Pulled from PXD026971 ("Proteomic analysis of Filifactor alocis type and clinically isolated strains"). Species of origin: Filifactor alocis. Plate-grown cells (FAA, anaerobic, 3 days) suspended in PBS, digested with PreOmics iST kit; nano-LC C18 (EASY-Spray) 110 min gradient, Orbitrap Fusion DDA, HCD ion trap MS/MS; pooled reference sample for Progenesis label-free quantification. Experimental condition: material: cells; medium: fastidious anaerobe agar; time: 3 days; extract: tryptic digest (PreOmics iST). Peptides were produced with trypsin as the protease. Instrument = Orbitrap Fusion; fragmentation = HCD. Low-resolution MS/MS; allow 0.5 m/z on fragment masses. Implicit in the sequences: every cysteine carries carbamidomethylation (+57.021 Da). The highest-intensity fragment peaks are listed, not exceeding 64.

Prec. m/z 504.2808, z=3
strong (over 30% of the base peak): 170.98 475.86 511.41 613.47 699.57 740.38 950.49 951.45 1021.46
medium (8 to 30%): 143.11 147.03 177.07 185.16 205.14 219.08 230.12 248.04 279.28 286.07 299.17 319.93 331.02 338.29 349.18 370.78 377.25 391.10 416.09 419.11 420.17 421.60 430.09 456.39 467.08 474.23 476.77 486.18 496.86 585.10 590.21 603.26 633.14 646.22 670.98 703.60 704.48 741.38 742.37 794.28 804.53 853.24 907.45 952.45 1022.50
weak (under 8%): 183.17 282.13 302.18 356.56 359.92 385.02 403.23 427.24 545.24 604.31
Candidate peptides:
#1 LGN(deam)GFAPIHELLTK - almost certain, 98%
Modified residues: deamidation on N3; Theoretical neutral mass: 1509.8191 Da; Backbone bonds with an ion: 11 of 13; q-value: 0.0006; Species: Filifactor alocis; Neutral mass: 1509.821 Da; Residues the ladder does not order: G4-F5
Ion assignments: a2 = 143.11, y1 = 147.03, b2 = 170.98, y2 = 248.04, b3 = 286.07, y5++ = 302.18, y6++ = 370.78, b8-H2O++ = 377.25, y7++ = 427.24, y4 = 474.23, y8++ = 475.86, y9++ = 511.41, y5 = 603.26, y11++ = 613.47, y12++ = 670.98, y13++ = 699.57, y6 = 740.38, y6 M+1 = 741.38, y8 = 950.49, y8 M+1 = 951.45, y9 = 1021.46, y9 M+1 = 1022.50